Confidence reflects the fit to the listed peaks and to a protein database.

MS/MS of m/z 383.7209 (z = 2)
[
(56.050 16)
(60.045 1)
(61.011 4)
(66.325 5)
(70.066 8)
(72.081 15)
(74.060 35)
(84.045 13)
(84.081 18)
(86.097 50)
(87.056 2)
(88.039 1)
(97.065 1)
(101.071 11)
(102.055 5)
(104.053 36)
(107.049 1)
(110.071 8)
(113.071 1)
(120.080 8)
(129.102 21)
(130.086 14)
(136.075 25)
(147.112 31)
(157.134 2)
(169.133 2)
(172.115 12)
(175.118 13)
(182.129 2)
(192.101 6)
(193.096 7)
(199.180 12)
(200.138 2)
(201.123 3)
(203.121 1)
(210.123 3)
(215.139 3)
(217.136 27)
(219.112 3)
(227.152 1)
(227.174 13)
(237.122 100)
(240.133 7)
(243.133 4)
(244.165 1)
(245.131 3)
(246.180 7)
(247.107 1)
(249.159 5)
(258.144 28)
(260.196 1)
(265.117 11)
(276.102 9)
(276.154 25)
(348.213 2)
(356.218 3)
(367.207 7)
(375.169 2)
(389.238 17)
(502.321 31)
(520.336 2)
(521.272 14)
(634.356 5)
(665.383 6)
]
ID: YTLLVAS [0.70] / something else [0.30]
Peak assignments: [(60.045, "imm. S"), (72.081, "imm. V"), (74.060, "imm. T"), (86.097, "imm. L/I"), (88.039, "y1-18"), (136.075, "imm. Y"), (199.180, "internal-LL-28"), (215.139, "internal-TL"), (227.174, "internal-LL"), (237.122, "a2"), (247.107, "b2-18"), (258.144, "y3-18"), (265.117, "b2"), (276.154, "y3"), (389.238, "y4"), (502.321, "y5")]

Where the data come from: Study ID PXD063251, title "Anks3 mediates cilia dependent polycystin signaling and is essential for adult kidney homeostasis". This sample is of Mus musculus origin. The study asks how Anks3 mediates cilia-dependent polycystin signaling in the kidney. Anks3 was immunoprecipitated from primary kidney cell cultures of an inducible Pkd1 conditional mouse line, with (Pkd1 knockout) or without (wild type) in vitro doxycycline induction, three mice each. The Anks3 interactors and phosphorylation changes were compared by label-free proteomics. Experimental condition: strain: Pkd1 flox/flox; Pax8rtTA; TetOCre; material: primary kidney cell culture; extract: anti-Anks3 immunoprecipitate, 75 kDa gel band. Proteolytic enzyme: trypsin. Instrument used: Q Exactive Plus.